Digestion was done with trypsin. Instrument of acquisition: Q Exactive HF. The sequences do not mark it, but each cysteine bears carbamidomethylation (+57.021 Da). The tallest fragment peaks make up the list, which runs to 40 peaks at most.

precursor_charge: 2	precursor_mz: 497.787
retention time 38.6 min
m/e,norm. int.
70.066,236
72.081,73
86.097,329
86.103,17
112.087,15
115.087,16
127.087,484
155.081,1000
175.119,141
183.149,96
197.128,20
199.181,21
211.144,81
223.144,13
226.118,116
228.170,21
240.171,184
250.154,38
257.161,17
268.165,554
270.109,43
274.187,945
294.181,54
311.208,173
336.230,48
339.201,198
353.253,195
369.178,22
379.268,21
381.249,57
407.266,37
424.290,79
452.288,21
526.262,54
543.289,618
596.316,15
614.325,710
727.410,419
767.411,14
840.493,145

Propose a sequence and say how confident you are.
#1 GPLIAPGDVR | 0.99

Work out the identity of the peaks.
- y1, 175.12
- y2, 274.19
- y5, 543.29
- y6, 614.33
- y7, 727.41
- y8, 840.49
- b2, 155.08
- b3, 268.17
- b4, 381.25
- b5, 452.29
- y2-NH3, 257.16
- y5-NH3, 526.26
- y6-H2O, 596.32
- b3-H2O, 250.15
- a2, 127.09
- a3, 240.17
- a4, 353.25
- a5, 424.29
- int(PL-CO), 183.15
- int(PL), 211.14
- int(APG), 226.12
- int(PGD), 270.11
- int(IAPG), 339.20
- int(PGDV), 369.18
- immonium P, 70.07
- immonium V, 72.08
- immonium L/I, 86.10
- immonium R-NH3, 112.09

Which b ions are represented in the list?
b2, b3, b4 and b5.

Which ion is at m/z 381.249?
You are looking at b4 at m/z 381.249, which corresponds to the first 4 residues (GPLI), charge 1+.

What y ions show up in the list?
y1, y2, y5, y6, y7 and y8.

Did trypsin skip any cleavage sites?
No missed sites.